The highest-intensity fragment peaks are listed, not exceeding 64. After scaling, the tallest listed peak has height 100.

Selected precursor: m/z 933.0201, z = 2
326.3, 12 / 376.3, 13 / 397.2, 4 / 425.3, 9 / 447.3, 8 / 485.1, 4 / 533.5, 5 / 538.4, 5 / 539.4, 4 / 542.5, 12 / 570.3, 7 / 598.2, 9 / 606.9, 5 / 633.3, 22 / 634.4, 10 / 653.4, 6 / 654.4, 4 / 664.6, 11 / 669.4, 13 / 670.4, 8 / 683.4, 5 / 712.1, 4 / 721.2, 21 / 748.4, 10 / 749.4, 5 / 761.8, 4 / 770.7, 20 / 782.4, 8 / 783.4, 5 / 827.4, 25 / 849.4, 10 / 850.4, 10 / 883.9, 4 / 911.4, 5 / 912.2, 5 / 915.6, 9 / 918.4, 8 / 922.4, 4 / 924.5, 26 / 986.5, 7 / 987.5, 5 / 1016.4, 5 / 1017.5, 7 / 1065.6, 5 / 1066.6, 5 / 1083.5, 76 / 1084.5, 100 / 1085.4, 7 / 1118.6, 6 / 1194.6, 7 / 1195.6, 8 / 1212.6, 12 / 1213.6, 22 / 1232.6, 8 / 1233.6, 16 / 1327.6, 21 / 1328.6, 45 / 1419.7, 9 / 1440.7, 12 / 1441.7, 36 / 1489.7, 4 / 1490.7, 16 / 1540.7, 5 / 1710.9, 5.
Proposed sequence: VLLVIDEPHTDWAK[TMT6plex] (0.99)
Mods: a TMT 6/10/11-plex tag on K14
Formula: C84[13C]4H138N19[15N]O24
Theoretical neutral mass: 1864.0297 Da
Protein match: Synapsin-1 (SYN1, P17600)
Residues: 115-128
Organism: Homo sapiens
Matched peaks: 1083.5 [y7+]; 827.4 [y12++]; 633.3 [y3+]; 1327.6 [y9+]; 376.3 [y1+]; 542.5 [y7++]; 1212.6 [y8+]; 326.3 [b3+]; 1440.7 [y10+]; 664.6 [y9++]; 849.4 [y5+]; 634.4 [y3+ M+1]; 748.4 [y4+]; 425.3 [b4+]; 447.3 [y2+]; 782.4 [b7+]; 1195.6 [y8-NH3+]; 1232.6 [b11+]; 986.5 [y6+]; 1194.6 [y8-H2O+]; 653.4 [b6+]; 1066.6 [y7-NH3+]; 987.5 [y6+ M+1]; 783.4 [b7+ M+1]; 538.4 [b5+]; 1016.4 [b9+]; 606.9 [y8++]; 1065.6 [y7-H2O+]; 749.4 [y4+ M+1]; 397.2 [a4+]; 1489.7 [b13+]

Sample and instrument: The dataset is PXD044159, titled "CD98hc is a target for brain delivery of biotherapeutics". The sample was sourced from Homo sapiens. Brain capillaries lysed in DDM buffer, sonicated, reduced/alkylated, TCA-precipitated, LysC/trypsin digested, TMT 10-plex labelled, pooled, high-pH reversed-phase fractionated into 8 fractions; LC-MS2/MS3 on Orbitrap Fusion. Proteins were subjected to digestion with trypsin. Instrument used: Orbitrap Fusion. Fragmentation used: CID. Fragments were measured at unit resolution, so match them within 0.5 m/z.